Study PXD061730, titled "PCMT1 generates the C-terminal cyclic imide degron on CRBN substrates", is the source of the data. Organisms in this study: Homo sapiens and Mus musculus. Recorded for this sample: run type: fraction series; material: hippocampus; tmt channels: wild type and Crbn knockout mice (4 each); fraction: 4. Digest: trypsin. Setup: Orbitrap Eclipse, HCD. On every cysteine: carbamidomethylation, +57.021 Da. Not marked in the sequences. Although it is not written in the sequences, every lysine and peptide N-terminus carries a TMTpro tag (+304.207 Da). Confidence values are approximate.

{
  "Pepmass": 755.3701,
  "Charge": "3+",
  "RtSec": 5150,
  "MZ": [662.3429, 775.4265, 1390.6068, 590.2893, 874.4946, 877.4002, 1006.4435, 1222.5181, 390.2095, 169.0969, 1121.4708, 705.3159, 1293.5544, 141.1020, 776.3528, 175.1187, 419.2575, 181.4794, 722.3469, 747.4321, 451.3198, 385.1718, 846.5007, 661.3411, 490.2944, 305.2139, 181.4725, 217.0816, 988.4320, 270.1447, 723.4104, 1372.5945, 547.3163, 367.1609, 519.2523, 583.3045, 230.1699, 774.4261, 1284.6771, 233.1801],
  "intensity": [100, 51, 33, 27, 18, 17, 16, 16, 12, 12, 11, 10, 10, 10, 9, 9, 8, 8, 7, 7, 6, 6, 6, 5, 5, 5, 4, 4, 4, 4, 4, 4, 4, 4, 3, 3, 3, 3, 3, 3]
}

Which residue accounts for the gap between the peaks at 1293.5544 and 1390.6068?
Peak-to-peak difference 97.0524; matches proline (P), residue mass 97.0528.

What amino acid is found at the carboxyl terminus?
Arginine [R].

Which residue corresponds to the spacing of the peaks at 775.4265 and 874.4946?
For a gap of 99.0681, the match is valine (V), with residue mass 99.0684.

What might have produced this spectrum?
NAGDLVPATDETADAESGAR, 0.99

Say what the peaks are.
662.3429 [b4]; 775.4265 [b5]; 1390.6068 [y14]; 590.2893 [y6]; 874.4946 [b6]; 877.4002 [y9]; 1006.4435 [y10]; 1222.5181 [y12]; 390.2095 [y4]; 169.0969 [internal PA]; 1121.4708 [y11]; 705.3159 [y7]; 1293.5544 [y13]; 141.1020 [internal PA-CO]; 776.3528 [y8]; 175.1187 [y1]; 419.2575 [b1]; 747.4321 [a5]; 385.1718 [internal PATD]; 846.5007 [a6]; 490.2944 [b2]; 305.2139 [intact tag]; 217.0816 [internal TD]; 988.4320 [y10-H2O]; 270.1447 [internal PAT]; 1372.5945 [y14-H2O]; 547.3163 [b3]; 519.2523 [y5]

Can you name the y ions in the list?
y1, y4, y5, y6, y7, y8, y9, y10, y11, y12, y13 and y14.

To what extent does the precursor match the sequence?
-0.2 ppm, based on a calculated m/z of 755.3702.

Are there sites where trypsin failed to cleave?
Zero missed sites.